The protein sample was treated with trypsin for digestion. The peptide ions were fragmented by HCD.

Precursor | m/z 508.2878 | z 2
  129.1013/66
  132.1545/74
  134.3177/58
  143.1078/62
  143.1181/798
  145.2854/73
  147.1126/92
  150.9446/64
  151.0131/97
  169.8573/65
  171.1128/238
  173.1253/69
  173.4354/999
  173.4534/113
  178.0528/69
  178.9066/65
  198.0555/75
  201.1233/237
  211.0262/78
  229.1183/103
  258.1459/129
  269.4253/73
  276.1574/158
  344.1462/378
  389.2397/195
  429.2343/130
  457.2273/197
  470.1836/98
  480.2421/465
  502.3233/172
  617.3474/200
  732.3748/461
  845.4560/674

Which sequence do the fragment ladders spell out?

The precursor sits at m/z 508.2878 with charge 2+, so the neutral mass is 1014.561 Da.

From a start of water plus a proton (19.018), the y ions read from the C-terminal end:
y1 147.1126: +128.0948 = K
y2 276.1574: +129.0448 = E
y3 389.2397: +113.0823 = L/I
y4 502.3233: +113.0836 = L/I
y5 617.3474: +115.0241 = D
y6 732.3748: +115.0274 = D
y7 845.4560: +113.0812 = L/I
Last y ion to whole peptide (MH+): 170.11 = possibly A + V, or G + L/I

Putting the steps together: [170.11 Da]LDDLLEK. This is not a full sequence. Any L could be I.

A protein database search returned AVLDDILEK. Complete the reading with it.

170.11: AV, 170.106 by calculation
The peptide's calculated mass is 1014.560 Da.

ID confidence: 0.99
Assigned peaks: y1+ +K = 147.1126, y2+ +E = 276.1574, y3+ +L = 389.2397, y4+ +I = 502.3233, y5+ +D = 617.3474, y6+ +D = 732.3748, y7+ +L = 845.4560, b2+ +AV = 171.1128, y1-H2O+ = 129.1013, y2-H2O+ = 258.1459, a2+ = 143.1181, LD-CO internal = 201.1233, LD internal = 229.1183, LDD internal = 344.1462, LDDI internal = 457.2273